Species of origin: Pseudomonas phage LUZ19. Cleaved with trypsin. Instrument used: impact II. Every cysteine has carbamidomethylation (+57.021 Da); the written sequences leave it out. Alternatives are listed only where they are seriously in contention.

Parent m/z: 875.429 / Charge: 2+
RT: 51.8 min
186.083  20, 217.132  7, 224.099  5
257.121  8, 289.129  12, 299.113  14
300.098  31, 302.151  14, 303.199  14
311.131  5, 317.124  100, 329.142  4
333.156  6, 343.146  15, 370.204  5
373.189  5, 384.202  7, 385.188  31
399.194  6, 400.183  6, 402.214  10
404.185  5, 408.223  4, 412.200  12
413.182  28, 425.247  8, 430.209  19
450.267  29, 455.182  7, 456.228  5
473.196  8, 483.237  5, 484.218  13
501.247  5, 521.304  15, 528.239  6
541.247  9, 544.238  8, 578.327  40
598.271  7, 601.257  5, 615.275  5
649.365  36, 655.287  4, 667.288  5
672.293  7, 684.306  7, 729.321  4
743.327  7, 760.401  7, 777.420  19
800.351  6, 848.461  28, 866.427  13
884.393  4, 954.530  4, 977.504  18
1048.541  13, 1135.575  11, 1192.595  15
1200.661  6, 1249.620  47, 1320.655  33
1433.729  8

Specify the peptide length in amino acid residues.
The peptide is 19 residues long.

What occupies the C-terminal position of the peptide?
That is lysine (K).

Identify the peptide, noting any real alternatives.
QGMLAGGSAEAQAGAFGVK
Confidence in the match: 0.99

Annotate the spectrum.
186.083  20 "n/a", 217.132  7 "n/a", 224.099  5 "n/a"
257.121  8 "int QAG", 289.129  12 "a(3)", 299.113  14 "b(3)-H2O"
300.098  31 "b(3)-NH3", 302.151  14 "int GML", 303.199  14 "y(3)"
311.131  5 "n/a", 317.124  100 "b(3)", 329.142  4 "int EAQ"
333.156  6 "int GAFG", 343.146  15 "n/a", 370.204  5 "n/a"
373.189  5 "int GMLA", 384.202  7 "n/a", 385.188  31 "n/a"
399.194  6 "n/a", 400.183  6 "int AEAQ", 402.214  10 "a(4)"
404.185  5 "n/a", 408.223  4 "n/a", 412.200  12 "b(4)-H2O"
413.182  28 "b(4)-NH3", 425.247  8 "n/a", 430.209  19 "b(4)"
450.267  29 "y(4)", 455.182  7 "n/a", 456.228  5 "n/a"
473.196  8 "n/a", 483.237  5 "b(5)-H2O", 484.218  13 "b(5)-NH3"
501.247  5 "b(5)", 521.304  15 "y(5)", 528.239  6 "n/a"
541.247  9 "b(6)-NH3", 544.238  8 "n/a", 578.327  40 "y(6)"
598.271  7 "b(7)-NH3", 601.257  5 "n/a", 615.275  5 "n/a"
649.365  36 "y(7)", 655.287  4 "n/a", 667.288  5 "n/a"
672.293  7 "n/a", 684.306  7 "b(8)-H2O", 729.321  4 "n/a"
743.327  7 "n/a", 760.401  7 "y(8)-NH3", 777.420  19 "y(8)"
800.351  6 "n/a", 848.461  28 "y(9)", 866.427  13 "precursor-H2O^2"
884.393  4 "b(10)-H2O", 954.530  4 "n/a", 977.504  18 "y(10)"
1048.541  13 "y(11)", 1135.575  11 "y(12)", 1192.595  15 "y(13)"
1200.661  6 "n/a", 1249.620  47 "y(14)", 1320.655  33 "y(15)"
1433.729  8 "y(16)"

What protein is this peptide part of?
Internal virion protein (gp35, A9J7C2), residues 75 to 93.